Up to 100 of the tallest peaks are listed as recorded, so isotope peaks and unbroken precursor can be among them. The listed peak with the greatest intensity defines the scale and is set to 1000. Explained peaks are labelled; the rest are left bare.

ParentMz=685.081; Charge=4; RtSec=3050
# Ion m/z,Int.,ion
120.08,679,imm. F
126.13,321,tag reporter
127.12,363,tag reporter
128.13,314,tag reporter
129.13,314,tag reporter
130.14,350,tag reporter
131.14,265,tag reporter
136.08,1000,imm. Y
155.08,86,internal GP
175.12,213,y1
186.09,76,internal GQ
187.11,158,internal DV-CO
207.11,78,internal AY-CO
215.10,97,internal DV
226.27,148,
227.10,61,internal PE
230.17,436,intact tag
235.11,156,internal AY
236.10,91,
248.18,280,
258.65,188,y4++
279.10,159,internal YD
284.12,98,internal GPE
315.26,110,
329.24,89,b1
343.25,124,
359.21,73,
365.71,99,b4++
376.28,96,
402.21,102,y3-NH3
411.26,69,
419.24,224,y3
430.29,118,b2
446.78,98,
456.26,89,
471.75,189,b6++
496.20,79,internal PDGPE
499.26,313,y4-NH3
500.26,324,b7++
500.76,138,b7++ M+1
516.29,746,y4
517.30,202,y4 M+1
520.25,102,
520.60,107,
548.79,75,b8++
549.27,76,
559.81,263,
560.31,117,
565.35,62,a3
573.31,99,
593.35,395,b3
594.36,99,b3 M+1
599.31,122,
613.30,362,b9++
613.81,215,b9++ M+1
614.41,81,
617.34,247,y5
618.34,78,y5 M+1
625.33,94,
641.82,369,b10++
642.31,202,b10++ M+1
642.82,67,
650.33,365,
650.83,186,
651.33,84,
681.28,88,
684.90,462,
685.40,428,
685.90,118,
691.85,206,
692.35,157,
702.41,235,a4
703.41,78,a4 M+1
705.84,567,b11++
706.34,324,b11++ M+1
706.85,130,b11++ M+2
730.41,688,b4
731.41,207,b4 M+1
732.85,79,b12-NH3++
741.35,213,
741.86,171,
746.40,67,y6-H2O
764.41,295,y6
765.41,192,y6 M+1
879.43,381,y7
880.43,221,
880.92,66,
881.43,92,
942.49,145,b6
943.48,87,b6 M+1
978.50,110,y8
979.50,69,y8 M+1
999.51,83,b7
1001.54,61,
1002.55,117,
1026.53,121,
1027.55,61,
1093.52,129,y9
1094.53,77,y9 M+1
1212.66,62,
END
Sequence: [TMT6plex]-VTYHPDGPEGQAYDVDFTPPFR
Match confidence: 0.99
Share of listed intensity explained: 72%; Cleavages seen: 18 of 21; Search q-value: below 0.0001; Protein: Lysine--tRNA ligase (KARS1, Q15046); Protein positions: 371-392; Observed mass: 2736.295 Da

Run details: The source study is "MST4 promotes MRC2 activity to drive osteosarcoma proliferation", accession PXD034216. Material from Homo sapiens was analysed. Recorded for this sample: strain: SaOS-2; material: osteosarcoma cells; tmt mix: MST4 overexpression and empty vector control, three replicates each. The proteins underwent trypsin digestion. Recorded with HCD fragmentation (instrument: Orbitrap Fusion).